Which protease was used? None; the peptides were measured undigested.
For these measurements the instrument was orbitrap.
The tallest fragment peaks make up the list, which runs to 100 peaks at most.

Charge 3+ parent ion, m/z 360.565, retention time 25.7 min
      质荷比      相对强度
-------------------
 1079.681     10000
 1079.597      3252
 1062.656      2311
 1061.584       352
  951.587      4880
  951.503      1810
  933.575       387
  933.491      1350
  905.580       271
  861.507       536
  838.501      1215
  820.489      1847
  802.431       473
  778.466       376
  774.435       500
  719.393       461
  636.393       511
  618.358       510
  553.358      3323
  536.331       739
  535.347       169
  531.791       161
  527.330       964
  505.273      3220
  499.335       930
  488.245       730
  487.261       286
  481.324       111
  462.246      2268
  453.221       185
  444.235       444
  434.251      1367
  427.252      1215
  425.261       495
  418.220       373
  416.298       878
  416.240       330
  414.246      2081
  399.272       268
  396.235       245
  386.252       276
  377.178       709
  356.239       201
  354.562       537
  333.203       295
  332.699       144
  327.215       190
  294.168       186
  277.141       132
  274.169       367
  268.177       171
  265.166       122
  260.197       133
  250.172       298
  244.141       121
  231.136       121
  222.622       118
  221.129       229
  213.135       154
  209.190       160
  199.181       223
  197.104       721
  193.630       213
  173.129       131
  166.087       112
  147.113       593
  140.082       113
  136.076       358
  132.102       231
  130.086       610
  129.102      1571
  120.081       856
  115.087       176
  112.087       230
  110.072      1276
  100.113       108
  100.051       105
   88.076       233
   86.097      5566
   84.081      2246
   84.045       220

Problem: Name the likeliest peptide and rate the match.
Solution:
1) GRLSIHRIK (0.99)

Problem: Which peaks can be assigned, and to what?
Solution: 84.081: imm. K-17; 86.097: imm. L/I; 110.072: imm. H; 112.087: imm. R-17; 129.102: y_1-18; 130.086: y_1-17; 147.113: y_1; 197.104: b_2-17; 260.197: y_2; 327.215: b_3; 332.699: b_6(2+); 354.562: prec-18(3+); 386.252: a_4; 396.235: b_4-18; 399.272: y_3-17; 414.246: b_4; 416.298: y_3; 499.335: a_5; 527.330: b_5; 535.347: y_4-18; 536.331: y_4-17; 553.358: y_4; 820.489: b_7; 905.580: a_8; 933.575: b_8; 1079.681: prec

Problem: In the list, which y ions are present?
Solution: y1, y2, y3 and y4.

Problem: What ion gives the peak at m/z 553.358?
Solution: The ion y_4 gives the peak at m/z 553.358; it corresponds to the last 4 residues (HRIK), charge 1+.

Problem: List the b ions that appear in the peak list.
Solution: b3, b4, b5, b6, b7 and b8.